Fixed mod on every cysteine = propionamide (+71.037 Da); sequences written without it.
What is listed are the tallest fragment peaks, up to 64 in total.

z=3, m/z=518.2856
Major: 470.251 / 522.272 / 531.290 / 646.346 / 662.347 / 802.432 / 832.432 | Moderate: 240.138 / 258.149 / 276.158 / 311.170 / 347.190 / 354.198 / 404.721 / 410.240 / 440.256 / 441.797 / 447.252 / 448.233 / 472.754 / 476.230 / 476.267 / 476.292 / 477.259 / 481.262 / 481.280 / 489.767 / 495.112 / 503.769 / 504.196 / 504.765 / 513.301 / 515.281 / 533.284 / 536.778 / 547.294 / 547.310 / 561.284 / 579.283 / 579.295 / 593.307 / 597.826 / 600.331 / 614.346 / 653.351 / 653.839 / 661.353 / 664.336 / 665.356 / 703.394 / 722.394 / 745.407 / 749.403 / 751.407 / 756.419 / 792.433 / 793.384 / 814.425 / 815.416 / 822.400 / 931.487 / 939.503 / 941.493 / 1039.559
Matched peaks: y2 +EK = 276.158, y3 +A = 347.190, y6 +AT[+27.9949]V = 646.346, y7 +V = 745.407, y8 +G = 802.432, y9 +H = 939.503, y9^2+ = 470.251, y12^2+ +GVV = 597.826, y13^2+ +E = 662.347, b5 = 515.281, b5^2+ = 258.149, b6 +V = 614.346, b7 +H = 751.407, b8^2+ +G = 404.721, b10^2+ +VA = 489.767, y13-18^2+ = 653.351, y13-17^2+ = 653.839, b10-17^2+ = 481.262
Interpretation: TKEGVVHGVAT[+27.9949]VAEK
Confidence: 70%
Measured neutral mass: 1551.835 Da

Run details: This sample is of Homo sapiens origin. Recorded for this sample: material: cerebral cortex; clinical group: chronic traumatic encephalopathy; extract: sarkosyl-insoluble fraction. The peptides result from digestion with trypsin. Data were collected on timsTOF Pro.